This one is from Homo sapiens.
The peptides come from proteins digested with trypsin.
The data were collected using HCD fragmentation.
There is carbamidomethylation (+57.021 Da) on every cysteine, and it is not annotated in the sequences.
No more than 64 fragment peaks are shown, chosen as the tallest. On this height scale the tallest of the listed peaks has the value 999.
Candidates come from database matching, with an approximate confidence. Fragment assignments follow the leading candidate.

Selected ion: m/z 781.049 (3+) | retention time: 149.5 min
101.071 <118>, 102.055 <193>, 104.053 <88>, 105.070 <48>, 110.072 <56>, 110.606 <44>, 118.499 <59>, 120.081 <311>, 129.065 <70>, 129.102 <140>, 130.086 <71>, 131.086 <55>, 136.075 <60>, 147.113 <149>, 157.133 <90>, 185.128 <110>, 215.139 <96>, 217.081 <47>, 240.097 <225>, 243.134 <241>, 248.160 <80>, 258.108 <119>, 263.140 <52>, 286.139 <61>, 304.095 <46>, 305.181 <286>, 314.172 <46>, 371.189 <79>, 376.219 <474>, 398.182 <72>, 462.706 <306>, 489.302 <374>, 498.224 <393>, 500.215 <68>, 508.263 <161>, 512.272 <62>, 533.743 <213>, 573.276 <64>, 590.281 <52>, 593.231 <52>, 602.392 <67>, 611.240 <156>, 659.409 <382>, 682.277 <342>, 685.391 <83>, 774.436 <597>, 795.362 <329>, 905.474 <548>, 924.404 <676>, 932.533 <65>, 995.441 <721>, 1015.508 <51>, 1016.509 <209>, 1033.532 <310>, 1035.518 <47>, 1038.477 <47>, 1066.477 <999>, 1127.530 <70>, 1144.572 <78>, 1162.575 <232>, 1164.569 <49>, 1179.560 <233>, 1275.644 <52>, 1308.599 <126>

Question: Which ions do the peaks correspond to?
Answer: 101.07: imm. Q; 102.06: imm. E; 104.05: imm. M; 110.07: imm. H; 129.07: int AG; 129.10: y1-H2O; 130.09: y1-NH3; 147.11: y1; 157.13: int AL-CO; 185.13: int AL; 215.14: int LE-CO; 240.10: int EQ-H2O; 243.13: int LE; 248.16: y2; 258.11: int EQ; 286.14: int DGI; 304.10: int MDG; 305.18: y3; 314.17: int ALE; 371.19: int LEQ; 376.22: y4; 398.18: b8^2; 462.71: b9^2; 489.30: y5; 498.22: b10^2; 508.26: y10-H2O^2; 533.74: b11^2; 573.28: y11-NH3^2; 590.28: b12^2; 593.23: b6-H2O; 602.39: y6; 611.24: b6; 659.41: y7; 682.28: b7; 774.44: y8; 795.36: b8; 905.47: y9; 924.40: b9; 995.44: b10; 1016.51: y10-NH3; 1033.53: y10; 1038.48: b21-H2O^2; 1066.48: b11; 1144.57: y11-H2O; 1162.58: y11; 1179.56: b12; 1308.60: b13

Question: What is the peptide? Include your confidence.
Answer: [Acetyl]-ASDASHALEAALEQMDGIIAGTK - 99%

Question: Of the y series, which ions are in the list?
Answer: y1, y2, y3, y4, y5, y6, y7, y8, y9, y10 and y11.